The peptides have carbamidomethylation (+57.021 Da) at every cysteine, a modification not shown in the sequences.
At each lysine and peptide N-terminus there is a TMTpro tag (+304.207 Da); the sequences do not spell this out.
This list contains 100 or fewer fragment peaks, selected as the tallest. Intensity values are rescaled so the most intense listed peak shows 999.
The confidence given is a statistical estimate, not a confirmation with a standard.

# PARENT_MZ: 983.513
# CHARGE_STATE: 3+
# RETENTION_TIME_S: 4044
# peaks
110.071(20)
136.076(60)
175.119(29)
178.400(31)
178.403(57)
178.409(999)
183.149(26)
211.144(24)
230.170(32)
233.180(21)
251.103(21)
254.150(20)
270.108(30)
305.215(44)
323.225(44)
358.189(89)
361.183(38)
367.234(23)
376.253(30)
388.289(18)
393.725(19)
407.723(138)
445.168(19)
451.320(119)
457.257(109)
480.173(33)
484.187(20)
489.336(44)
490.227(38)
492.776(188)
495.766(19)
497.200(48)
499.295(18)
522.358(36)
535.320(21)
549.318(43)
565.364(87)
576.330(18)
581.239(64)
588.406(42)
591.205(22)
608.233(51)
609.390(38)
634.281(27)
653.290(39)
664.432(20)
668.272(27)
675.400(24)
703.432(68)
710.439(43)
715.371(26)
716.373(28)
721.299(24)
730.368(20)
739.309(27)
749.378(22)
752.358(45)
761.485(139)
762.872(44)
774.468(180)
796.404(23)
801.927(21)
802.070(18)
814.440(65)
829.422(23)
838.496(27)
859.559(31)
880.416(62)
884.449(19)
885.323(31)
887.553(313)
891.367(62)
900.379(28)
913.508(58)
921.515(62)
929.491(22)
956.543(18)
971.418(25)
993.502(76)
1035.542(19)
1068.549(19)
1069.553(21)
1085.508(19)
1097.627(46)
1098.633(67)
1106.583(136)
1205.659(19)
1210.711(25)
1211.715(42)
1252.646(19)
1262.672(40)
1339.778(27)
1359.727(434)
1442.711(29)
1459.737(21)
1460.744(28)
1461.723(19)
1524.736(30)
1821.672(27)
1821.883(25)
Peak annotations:
110.071  Imm-H
270.108  internal PGD
305.215  intact tag
358.189  b4++
407.723  b5++
451.320  y1
457.257  b6++
492.776  b7++
499.295  b2
549.318  b8++
565.364  y2
591.205  internal WM[Oxidation]CP
664.432  y3
715.371  b4
761.485  y4
814.440  b5
913.508  b6
921.515  y5
1068.549  y6
1069.553  y6 isotope
1097.627  b8
1210.711  b9
1459.737  y10-CH4SO
1460.744  y10-CH4SO isotope
Top hit: GHSEVVAILQSPGDWM[Oxidation]CPVNK
Posterior probability: 0.99
Theoretical neutral mass: 2947.5181 Da; Bonds covered: 13 of 20; Protein match: E3 ubiquitin-protein ligase HECTD1 (HECTD1, Q9ULT8); Location: 471-491; Species: Homo sapiens; Precursor neutral mass: 2947.517 Da; Stretches of unproven order: G1-H2, S3-E4, Q10-W15

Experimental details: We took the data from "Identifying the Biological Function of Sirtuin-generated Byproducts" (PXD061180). Taxon: Homo sapiens. Experimental condition: strain: HCT116; material: cell lysate; extract: soluble fraction after 48-58 °C heat gradient; multiplexed treatments: water control, O-acetyl-ADP-ribose, ADP-ribose, nicotinamide, NAD, AMP (1 mM each). Digestion: trypsin. These are HCD spectra acquired on Orbitrap Fusion Lumos.